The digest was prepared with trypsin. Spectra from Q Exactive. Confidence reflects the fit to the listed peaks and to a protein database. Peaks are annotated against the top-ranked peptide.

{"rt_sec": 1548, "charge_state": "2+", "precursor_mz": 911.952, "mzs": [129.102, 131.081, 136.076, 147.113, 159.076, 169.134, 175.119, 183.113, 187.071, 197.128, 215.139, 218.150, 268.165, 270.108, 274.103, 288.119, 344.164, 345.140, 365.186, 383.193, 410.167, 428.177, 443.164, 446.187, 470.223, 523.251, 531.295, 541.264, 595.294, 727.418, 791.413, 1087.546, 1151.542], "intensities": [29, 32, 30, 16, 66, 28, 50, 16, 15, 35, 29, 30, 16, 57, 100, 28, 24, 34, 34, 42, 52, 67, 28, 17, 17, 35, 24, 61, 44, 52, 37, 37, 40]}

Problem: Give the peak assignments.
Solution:
147.113  y1 +K
218.150  y2 +A
365.186  y3 +M[Oxidation]
595.294  y5 +MV
791.413  y7 +PV
1151.542  y11
159.076  b2 +SA
274.103  b3 +D
345.140  b4 +A
446.187  b5 +T
129.102  y1-H2O
531.295  y5-CH4SO
727.418  y7-CH4SO
1087.546  y11-CH4SO
428.177  b5-H2O
541.264  b6-H2O
131.081  a2
169.134  PV-CO internal
187.071  AD internal
197.128  PV internal
215.139  TL internal
268.165  APV internal
270.108  DAT-H2O internal
288.119  DAT internal
383.193  DAPV internal

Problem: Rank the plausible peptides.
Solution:
1. SADATLLSSDAPVMVM[Oxidation]AK (prob. 0.95)

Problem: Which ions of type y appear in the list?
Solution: y1, y2, y3, y5, y7 and y11.

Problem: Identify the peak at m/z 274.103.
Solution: m/z 274.103 is labelled b3, which refers to the first 3 residues (SAD), charge 1+.

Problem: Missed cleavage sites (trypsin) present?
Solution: Zero.